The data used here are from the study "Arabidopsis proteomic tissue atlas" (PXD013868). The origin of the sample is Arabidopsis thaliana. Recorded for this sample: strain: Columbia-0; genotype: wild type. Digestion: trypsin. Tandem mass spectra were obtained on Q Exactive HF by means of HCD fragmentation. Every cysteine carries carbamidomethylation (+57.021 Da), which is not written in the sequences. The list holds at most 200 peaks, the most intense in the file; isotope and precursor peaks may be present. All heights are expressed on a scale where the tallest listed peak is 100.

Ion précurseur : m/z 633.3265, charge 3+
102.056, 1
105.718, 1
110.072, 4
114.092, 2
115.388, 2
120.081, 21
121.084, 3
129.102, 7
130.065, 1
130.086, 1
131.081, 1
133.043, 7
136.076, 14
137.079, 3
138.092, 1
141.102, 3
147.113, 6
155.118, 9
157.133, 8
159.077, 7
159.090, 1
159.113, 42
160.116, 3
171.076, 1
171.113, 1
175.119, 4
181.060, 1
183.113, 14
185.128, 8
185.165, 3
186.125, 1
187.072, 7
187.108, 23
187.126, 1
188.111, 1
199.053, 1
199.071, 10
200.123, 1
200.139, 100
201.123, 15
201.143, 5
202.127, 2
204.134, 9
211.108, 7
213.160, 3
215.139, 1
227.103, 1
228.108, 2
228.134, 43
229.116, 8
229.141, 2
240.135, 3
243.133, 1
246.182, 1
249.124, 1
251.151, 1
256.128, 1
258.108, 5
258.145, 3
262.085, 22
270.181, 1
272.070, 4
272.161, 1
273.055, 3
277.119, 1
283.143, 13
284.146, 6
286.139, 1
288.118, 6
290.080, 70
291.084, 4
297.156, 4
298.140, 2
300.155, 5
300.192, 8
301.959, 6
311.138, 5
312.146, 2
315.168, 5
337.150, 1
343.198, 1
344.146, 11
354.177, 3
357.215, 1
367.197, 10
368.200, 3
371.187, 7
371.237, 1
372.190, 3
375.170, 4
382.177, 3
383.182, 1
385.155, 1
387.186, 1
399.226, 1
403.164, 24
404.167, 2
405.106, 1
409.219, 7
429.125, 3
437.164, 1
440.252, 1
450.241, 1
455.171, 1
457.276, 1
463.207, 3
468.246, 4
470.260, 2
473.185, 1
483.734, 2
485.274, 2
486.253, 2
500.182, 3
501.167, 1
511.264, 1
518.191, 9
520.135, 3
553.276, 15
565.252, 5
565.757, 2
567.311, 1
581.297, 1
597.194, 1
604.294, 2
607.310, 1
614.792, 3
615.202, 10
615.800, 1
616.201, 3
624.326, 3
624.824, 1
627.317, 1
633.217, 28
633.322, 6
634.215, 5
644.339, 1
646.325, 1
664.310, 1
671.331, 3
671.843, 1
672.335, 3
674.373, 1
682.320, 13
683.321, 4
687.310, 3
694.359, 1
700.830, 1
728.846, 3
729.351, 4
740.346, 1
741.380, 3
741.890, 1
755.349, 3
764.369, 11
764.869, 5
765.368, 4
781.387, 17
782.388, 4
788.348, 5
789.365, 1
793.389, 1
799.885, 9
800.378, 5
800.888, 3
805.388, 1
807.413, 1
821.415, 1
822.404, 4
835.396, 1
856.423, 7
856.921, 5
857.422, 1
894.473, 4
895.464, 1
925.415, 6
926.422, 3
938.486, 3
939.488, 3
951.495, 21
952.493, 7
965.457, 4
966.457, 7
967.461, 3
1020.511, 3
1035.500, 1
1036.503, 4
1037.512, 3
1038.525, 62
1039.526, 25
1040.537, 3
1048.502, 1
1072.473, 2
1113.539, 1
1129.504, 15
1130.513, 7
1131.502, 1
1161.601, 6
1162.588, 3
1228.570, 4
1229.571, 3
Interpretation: SVLAADLVGFHTYDYAR
Chance of being right: 90%
Calculated monoisotopic mass: 1896.9370 Da
Precursor error: +10.9 ppm
Bonds covered: 13 of 16
Neutral mass: 1896.958 Da
Residues whose order the peaks leave open: S1-V2, Y13-D14, Y15-A16
Peak annotations: 175.119 = y1; 409.219 = y3; 687.310 = y5; 788.348 = y6; 925.415 = y7; 463.207 = y7(2+); 1072.473 = y8; 1129.504 = y9; 565.252 = y9(2+); 1228.570 = y10; 614.792 = y10(2+); 671.331 = y11(2+); 728.846 = y12(2+); 764.369 = y13(2+); 799.885 = y14(2+); 856.423 = y15(2+); 187.108 = b2; 300.192 = b3; 755.349 = y13-H2O(2+); 159.113 = a2; 627.317 = precursor-H2O(3+); 633.322 = precursor(3+); 258.108 = int AAD; 270.181 = int LVG; 300.155 = int ADL; 399.226 = int ADLV; 110.072 = H immonium; 120.081 = F immonium; 136.076 = Y immonium; 121.084 = F immonium+i; 137.079 = Y immonium+i; 160.116 = a2+i; 188.111 = b2+i; 565.757 = y9(2+)+i; 729.351 = y12(2+)+i; 764.869 = y13(2+)+i; 765.368 = y13(2+)+2i; 856.921 = y15(2+)+i; 857.422 = y15(2+)+2i; 926.422 = y7+i; 1130.513 = y9+i; 1229.571 = y10+i